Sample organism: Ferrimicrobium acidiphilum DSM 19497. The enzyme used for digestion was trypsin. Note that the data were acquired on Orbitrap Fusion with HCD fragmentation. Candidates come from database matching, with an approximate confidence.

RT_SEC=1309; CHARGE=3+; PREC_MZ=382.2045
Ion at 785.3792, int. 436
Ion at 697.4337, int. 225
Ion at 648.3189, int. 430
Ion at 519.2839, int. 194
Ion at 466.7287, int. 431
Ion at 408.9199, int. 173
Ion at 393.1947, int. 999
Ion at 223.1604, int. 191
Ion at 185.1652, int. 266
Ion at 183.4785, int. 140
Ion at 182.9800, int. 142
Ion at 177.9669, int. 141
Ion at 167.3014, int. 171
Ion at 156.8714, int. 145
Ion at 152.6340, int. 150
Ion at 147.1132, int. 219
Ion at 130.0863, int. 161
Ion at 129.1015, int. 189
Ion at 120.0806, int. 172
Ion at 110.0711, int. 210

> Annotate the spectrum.
y1 at 147.1132, y5 at 519.2839, y6 at 648.3189, y7 at 785.3792, y7^2 at 393.1947, y8^2 at 466.7287, y1-H2O at 129.1015, y1-NH3 at 130.0863, a2 at 185.1652, immonium H at 110.0711, immonium F at 120.0806

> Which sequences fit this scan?
VLFHEGDTVK, 99%

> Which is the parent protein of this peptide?
Dihydrolipoamide acetyltransferase component of pyruvate dehydrogenase complex (pdhC2, A0A0D8FX82), residues 57 to 66.